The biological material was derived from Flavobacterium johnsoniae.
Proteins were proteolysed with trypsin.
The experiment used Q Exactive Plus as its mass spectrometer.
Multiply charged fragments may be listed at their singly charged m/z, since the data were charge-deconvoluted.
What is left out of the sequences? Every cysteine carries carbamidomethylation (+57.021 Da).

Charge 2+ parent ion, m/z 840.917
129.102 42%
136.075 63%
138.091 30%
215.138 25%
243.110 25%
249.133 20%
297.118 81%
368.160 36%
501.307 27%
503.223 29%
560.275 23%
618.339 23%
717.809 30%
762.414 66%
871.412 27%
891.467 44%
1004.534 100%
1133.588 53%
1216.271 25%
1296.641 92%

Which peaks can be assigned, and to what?
y1-H2O	129.102
imm Y	136.075
b2	243.110
b3-NH3	297.118
b4-NH3	368.160
y5	501.307
y7	762.414
y8	891.467
y9	1004.534
y10	1133.588
y11	1296.641

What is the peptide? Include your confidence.
QNAAYELEFNSGPIK - 99%

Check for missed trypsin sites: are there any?
No missed sites.

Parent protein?
VCBS repeat-containing protein (SAMN05444388_10894, A0A1M5RC92), residues 287 to 301.